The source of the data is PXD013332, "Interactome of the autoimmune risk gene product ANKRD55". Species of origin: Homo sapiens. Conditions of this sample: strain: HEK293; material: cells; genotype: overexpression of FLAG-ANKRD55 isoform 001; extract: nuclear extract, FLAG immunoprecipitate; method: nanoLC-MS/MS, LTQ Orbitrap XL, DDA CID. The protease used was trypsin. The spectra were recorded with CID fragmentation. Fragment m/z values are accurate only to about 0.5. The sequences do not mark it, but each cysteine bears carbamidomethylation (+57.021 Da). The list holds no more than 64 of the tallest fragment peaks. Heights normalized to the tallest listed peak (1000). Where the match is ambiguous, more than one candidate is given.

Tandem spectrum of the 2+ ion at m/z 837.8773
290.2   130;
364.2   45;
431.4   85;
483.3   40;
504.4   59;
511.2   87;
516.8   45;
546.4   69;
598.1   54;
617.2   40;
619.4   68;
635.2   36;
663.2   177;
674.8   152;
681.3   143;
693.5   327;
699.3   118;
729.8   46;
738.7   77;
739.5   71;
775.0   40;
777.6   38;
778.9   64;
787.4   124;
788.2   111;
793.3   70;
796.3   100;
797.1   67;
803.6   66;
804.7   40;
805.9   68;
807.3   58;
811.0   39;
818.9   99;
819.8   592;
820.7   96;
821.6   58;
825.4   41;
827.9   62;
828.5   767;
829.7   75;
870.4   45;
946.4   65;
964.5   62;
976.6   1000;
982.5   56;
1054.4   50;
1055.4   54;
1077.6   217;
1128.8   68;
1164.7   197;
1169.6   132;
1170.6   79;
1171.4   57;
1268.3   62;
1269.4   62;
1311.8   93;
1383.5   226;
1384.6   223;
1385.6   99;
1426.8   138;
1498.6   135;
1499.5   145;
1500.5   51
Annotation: 431.4 [y3], 546.4 [y4], 693.5 [y5], 976.6 [y8], 1077.6 [y9], 1164.7 [y10], 1311.8 [y11], 1426.8 [y12], 787.4 [y13^2+], 364.2 [b3], 511.2 [b4], 699.3 [b6], 982.5 [b9], 681.3 [b6-H2O], 964.5 [b9-H2O], 483.3 [a4], 828.5 [p-H2O^2+]
Call: TM(ox)DFSTPSVFDQQR, probability 99%
Mods: oxidation on M2
Precursor mass error: +2.7 ppm
Backbone bonds with an ion: 9 of 13
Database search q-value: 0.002
Source protein: Ankyrin repeat domain-containing protein 55 (ANKRD55, Q3KP44)
Position in protein: 6-19
Observed mass: 1673.740 Da
Termini: one end was not made by the enzyme